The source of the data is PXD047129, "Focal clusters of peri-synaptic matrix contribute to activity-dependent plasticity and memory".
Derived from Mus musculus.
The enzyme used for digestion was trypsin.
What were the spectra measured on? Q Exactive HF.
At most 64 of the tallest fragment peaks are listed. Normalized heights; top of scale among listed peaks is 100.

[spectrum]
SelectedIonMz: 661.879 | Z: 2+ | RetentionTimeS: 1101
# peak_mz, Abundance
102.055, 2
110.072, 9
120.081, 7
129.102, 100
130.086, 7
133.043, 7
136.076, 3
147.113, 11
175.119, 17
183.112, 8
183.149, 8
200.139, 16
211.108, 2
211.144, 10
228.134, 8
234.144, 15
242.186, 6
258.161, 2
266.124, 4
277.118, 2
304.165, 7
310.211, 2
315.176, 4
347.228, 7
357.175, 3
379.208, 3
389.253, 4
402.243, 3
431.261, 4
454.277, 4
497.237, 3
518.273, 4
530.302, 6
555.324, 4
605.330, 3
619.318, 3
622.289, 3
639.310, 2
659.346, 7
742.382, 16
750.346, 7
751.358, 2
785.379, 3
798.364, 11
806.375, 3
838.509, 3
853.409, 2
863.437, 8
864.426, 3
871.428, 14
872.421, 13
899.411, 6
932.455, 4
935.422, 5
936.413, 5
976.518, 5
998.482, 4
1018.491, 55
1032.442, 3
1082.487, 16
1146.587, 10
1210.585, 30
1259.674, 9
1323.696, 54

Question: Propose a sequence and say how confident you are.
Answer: LNEQHQLILSK (prob. 0.90)

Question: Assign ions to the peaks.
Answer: 102.06 = imm. E | 110.07 = imm. H | 129.10 = y1-18 | 130.09 = y1-17 | 147.11 = y1 | 200.14 = a2 | 211.11 = b2-17 | 228.13 = b2 | 234.14 = y2 | 347.23 = y3 | 357.18 = b3 | 605.33 = y10^2 | 622.29 = b5 | 750.35 = b6 | 838.51 = y7 | 863.44 = b7 | 976.52 = b8
Likely co-fragmented peptide: IKFEM(ox)EQNLR (2+, m/z 662.34): 175.12 = y1 | 242.19 = b2 | 389.25 = b3 | 402.24 = y3 | 530.30 = y4 | 659.35 = y5 | 806.38 = y6 | 935.42 = y7 | 1082.49 = y8 | 1210.59 = y9